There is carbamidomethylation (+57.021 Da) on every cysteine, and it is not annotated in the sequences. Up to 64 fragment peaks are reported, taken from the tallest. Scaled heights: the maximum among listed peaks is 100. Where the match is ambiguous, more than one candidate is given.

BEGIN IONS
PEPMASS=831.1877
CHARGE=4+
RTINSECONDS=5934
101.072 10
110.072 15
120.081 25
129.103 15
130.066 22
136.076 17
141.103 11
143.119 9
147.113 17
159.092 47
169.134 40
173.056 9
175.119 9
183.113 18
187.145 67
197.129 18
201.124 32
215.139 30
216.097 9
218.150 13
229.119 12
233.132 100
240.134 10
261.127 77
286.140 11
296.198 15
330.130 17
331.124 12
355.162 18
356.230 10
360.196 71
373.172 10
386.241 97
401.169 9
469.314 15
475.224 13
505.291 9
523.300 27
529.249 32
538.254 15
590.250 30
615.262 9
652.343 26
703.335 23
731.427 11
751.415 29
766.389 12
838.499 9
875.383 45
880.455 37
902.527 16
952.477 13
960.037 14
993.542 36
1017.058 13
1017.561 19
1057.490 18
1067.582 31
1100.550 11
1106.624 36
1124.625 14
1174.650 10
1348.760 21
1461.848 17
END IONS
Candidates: {"M[Oxidation]LVDDIGDVTITNDGATILK[GG]LLEVEHPAAK": "99%"}
Mods: oxidation on M1 and a diglycine remnant of ubiquitin on K20; Precursor mass error: +1.3 ppm; Bond coverage: 23 of 29; Protein match: T-complex protein 1 subunit alpha (TCP1, P17987); Protein's organism: Homo sapiens; Order not shown by the fragments: M1-L2, G7-D8, T10-I11, G15-A16, T17-I18, P27-A28
Ions assigned:
110.07 immonium H
129.10 y1-18
147.11 y1
173.06 int(GD)
187.15 int(TI-28)
197.13 b2-64
201.12 y2-17
215.14 int(TI)
216.10 int(TN)
218.15 y2
229.12 int(DI)
233.13 a2
240.13 int(PAA)
261.13 b2
286.14 int(DIG)
296.20 b3-64
330.13 int(VDD)
331.12 int(TND)
356.23 int(LK[GG])
360.20 b3
373.17 int(GDVT)
386.24 y4
401.17 int(DDIG)
469.31 int(ILK[GG])
475.22 b4
523.30 y5
590.25 b5
652.34 y6
703.34 b6
731.43 y12^2+
751.42 y7
838.50 y14^2+
875.38 b8
880.46 y8
902.53 y16^2+
960.04 y17^2+
993.54 y9
1017.06 y18^2+
1017.56 y18^2+ M+1
1057.49 b10-18
1067.58 y19^2+
1106.62 y10
1174.65 y21^2+
1348.76 y11
1461.85 y12

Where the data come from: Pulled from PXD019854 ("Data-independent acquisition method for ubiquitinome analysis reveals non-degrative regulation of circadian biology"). Source organism: Homo sapiens. Experimental condition: strain: U2OS; material: cells; treatment: MG132 (proteasome inhibitor); dose: 10 µM; time: 4 h; medium: DMEM with 10% fetal bovine serum; extract: diGly (K-ε-GG) antibody enrichment; fraction: pool P2. Proteolysis: trypsin. Tandem mass spectra were obtained on Q Exactive by means of HCD fragmentation.